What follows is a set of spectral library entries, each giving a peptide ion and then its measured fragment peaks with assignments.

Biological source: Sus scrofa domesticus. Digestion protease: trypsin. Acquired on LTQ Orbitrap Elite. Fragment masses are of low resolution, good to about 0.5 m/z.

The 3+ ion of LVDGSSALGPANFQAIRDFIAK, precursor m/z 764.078
[472.49, 2.1];
[478.42, 2.2] [y4];
[513.52, 2.3];
[531.36, 2.9];
[612.52, 2.4];
[630.50, 5.5] [b7];
[631.47, 2.5] [b7 isotope];
[634.01, 3.2];
[646.97, 2.3];
[650.54, 2.4];
[654.35, 2.9];
[662.63, 9.9];
[663.63, 2.4];
[669.69, 2.2];
[678.94, 2.6];
[687.54, 7.6];
[698.22, 3.1];
[701.42, 2.3];
[706.65, 2.5];
[707.52, 2.6];
[716.47, 2.4];
[719.53, 2.5];
[720.51, 3.4];
[723.62, 2.5];
[725.41, 8.4] [b8-H2O];
[726.56, 4.8] [b8-H2O isotope];
[729.99, 2.6];
[731.64, 3.5];
[732.47, 5.0];
[734.47, 3.0];
[741.05, 4.7];
[742.16, 4.0];
[743.51, 16.5] [b8];
[744.61, 3.8] [b8 isotope];
[746.14, 42.0] [y13 2+];
[747.24, 3.8];
[749.24, 5.3];
[750.45, 3.1];
[752.17, 8.8];
[752.92, 6.7];
[754.21, 2.2];
[754.89, 4.8];
[774.68, 47.0] [y14 2+];
[775.53, 3.1];
[782.56, 2.2];
[800.52, 2.8] [b9];
[831.25, 42.4] [y15 2+];
[832.07, 3.6];
[866.72, 24.6] [y16 2+];
[867.62, 3.0];
[896.17, 2.7];
[897.25, 2.3];
[910.25, 27.1] [y17 2+];
[953.75, 9.9] [y18 2+];
[982.32, 17.4] [y19 2+];
[1021.94, 3.0];
[1030.81, 13.7] [y20-H2O 2+];
[1031.83, 4.1];
[1039.88, 100.0] [y20 2+];
[1040.74, 9.9];
[1046.09, 4.2];
[1089.55, 4.6];
[1323.90, 2.9];
[1324.73, 3.3]
Certainty: 99%

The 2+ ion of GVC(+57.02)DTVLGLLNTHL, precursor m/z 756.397
[432.15, 13.2] [b4];
[466.29, 13.5] [y4-H2O];
[467.28, 10.3];
[476.59, 7.5];
[484.32, 32.8] [y4];
[485.41, 8.2] [y4 isotope];
[579.47, 7.3] [y5-H2O];
[597.45, 51.6] [y5];
[598.39, 8.2] [y5 isotope];
[606.98, 10.0];
[608.19, 9.3];
[613.61, 14.6];
[614.44, 12.3];
[620.52, 8.8];
[628.42, 10.4];
[632.43, 37.7] [b6];
[633.47, 7.6] [b6 isotope];
[636.49, 13.0];
[646.24, 11.8];
[669.69, 19.3];
[678.62, 30.4] [y12 2+];
[682.77, 17.6];
[689.64, 8.6];
[692.77, 8.8];
[699.33, 12.4];
[700.19, 8.1];
[703.36, 12.4];
[706.55, 11.0];
[710.47, 29.4] [y6];
[711.45, 10.3] [y6 isotope];
[712.70, 12.7];
[727.41, 47.5] [b7-H2O];
[728.63, 7.4];
[729.43, 7.7];
[734.40, 7.4];
[735.43, 10.1];
[738.68, 20.6];
[739.51, 17.8];
[741.88, 11.4];
[744.24, 7.6];
[745.41, 43.6] [b7];
[746.78, 15.9];
[747.79, 15.2];
[748.68, 8.2];
[749.57, 8.2];
[767.51, 95.0] [y7];
[768.54, 22.9] [y7 isotope];
[846.39, 11.1];
[854.15, 10.7];
[872.69, 8.9];
[878.52, 9.7];
[880.65, 100.0] [y8];
[881.75, 20.0] [y8 isotope];
[897.53, 10.7] [b9-H2O];
[915.58, 46.7] [b9];
[916.64, 17.8] [b9 isotope];
[934.82, 8.5];
[970.99, 8.4];
[1010.63, 13.6] [b10-H2O];
[1019.12, 9.2];
[1028.71, 56.9] [b10];
[1029.74, 12.1] [b10 isotope];
[1080.81, 8.0] [y10];
[1142.77, 10.6] [b11]
Certainty: 99%

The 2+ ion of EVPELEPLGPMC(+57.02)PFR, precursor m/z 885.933
[340.11, 4.8];
[437.17, 3.3] [b4-H2O];
[469.20, 13.7];
[679.44, 3.3] [b6-H2O];
[697.37, 9.1] [b6];
[734.35, 3.9];
[737.17, 7.6];
[748.15, 3.8];
[755.41, 3.5];
[768.06, 3.5];
[772.09, 100.0] [y13 2+];
[772.87, 30.0];
[774.80, 3.3];
[787.36, 4.4];
[807.28, 6.6] [y6];
[808.50, 5.5];
[819.28, 5.3];
[820.13, 5.1];
[822.61, 4.3];
[823.61, 10.7];
[832.82, 5.5];
[837.59, 4.0];
[839.65, 10.2];
[840.58, 4.9];
[842.31, 3.9];
[844.97, 5.4];
[847.04, 5.3];
[853.74, 4.7];
[854.48, 5.9];
[855.55, 4.4];
[857.80, 3.4];
[858.67, 5.2];
[859.55, 3.7];
[860.71, 3.6];
[863.56, 3.9];
[864.40, 13.5] [y7];
[865.54, 14.4];
[868.28, 19.5];
[869.45, 8.9];
[871.35, 7.2];
[872.58, 5.2];
[873.92, 3.7];
[874.75, 5.2];
[907.75, 3.6];
[922.12, 3.3];
[952.07, 5.8];
[1021.41, 3.4];
[1024.14, 3.3];
[1031.43, 6.9];
[1057.15, 6.6];
[1074.63, 41.8] [y9];
[1075.58, 26.0] [y9 isotope];
[1076.58, 10.4];
[1077.76, 5.4];
[1078.85, 5.4];
[1079.92, 4.9];
[1145.01, 4.3];
[1150.66, 6.3];
[1154.86, 4.5];
[1191.01, 3.5];
[1192.75, 5.8] [b11];
[1203.68, 9.3] [y10];
[1204.75, 6.8] [y10 isotope];
[1316.91, 5.0]
Certainty: 99%